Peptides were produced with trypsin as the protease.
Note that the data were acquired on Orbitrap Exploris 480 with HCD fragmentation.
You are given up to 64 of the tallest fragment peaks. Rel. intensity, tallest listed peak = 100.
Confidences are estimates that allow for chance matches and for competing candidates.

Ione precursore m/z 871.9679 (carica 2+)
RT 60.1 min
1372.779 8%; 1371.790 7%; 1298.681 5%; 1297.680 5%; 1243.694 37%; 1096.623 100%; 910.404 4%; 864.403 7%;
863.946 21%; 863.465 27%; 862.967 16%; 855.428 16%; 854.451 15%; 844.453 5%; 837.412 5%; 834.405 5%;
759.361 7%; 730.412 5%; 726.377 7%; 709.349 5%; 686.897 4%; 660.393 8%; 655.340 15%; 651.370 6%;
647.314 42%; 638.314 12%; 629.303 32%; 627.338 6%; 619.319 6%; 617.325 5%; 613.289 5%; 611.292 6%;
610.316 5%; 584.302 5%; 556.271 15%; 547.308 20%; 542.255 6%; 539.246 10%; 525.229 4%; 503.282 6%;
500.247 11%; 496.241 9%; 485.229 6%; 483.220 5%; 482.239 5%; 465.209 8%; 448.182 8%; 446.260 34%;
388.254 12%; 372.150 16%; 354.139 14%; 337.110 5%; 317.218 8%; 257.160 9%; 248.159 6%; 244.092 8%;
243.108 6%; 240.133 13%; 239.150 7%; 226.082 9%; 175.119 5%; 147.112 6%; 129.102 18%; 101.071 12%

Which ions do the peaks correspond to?
1096.623 y10 | 647.314 b5 | 1243.694 y11 | 446.260 y4 | 629.303 b5-18 | 863.465 parent-17^2 | 547.308 y5 | 129.102 y1-18 | 862.967 parent-18^2 | 372.150 b3 | 354.139 b3-18 | 101.071 imm(Q) | 500.247 b4 | 226.082 b2-18 | 257.160 int(QK) | 660.393 y6 | 244.092 b2 | 1371.790 y12 | 243.108 int(NQ) | 651.370 int(PEPIIT) | 248.159 y2 | 619.319 a5 | 147.112 y1 | 482.239 b4-18 | 1298.681 b11 iso1 | 483.220 b4-17 | 1297.680 b11

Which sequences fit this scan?
  ENQKFPEPIITPTTK, 99%

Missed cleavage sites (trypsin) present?
It contains 1, located after K4.

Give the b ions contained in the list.
b2, b3, b4, b5 and b11.